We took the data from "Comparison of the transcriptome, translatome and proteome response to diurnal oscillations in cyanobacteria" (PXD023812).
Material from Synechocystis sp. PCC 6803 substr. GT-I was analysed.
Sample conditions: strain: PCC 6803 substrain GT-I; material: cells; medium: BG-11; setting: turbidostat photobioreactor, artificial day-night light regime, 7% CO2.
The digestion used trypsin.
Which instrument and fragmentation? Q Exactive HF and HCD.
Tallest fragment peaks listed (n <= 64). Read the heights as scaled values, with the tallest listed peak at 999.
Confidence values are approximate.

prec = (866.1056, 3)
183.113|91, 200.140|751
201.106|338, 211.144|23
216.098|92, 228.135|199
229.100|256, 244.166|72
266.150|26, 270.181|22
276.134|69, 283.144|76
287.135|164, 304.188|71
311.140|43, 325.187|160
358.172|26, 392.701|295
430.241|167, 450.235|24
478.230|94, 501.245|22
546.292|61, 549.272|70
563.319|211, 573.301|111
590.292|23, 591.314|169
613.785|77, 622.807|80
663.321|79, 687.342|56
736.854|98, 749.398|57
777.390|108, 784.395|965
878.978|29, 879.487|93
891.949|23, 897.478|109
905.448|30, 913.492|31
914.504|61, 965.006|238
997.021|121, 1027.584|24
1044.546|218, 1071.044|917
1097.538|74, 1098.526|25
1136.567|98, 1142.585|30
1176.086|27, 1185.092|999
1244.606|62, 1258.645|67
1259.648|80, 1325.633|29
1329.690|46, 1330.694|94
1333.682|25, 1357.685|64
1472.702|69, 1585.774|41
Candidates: {"NLPMPDGDRLGVGMVFLPQEPSAR": "90%"}
Modified residues: none; Formula: C113H182N32O34S2; Error: +0.5 ppm; Backbone bonds with an ion: 11 of 23; Precursor neutral mass: 2595.295 Da; Order taken from the database: N1-L2, P5-D6, G7-D8, R9-V15, Q19-E20, P21-S22, A23-R24
Labelled peaks:
200.140	a2
201.106	int. PM-CO
211.144	int. LP
228.135	b2
229.100	int. PM
270.181	int. LGV
325.187	b3
392.701	y7++
430.241	y4
687.342	y6
784.395	y7
878.978	y16++
897.478	y8
965.006	y18++
1044.546	y9
1071.044	y20++
1136.567	y21++
1176.086	b22++
1185.092	y22++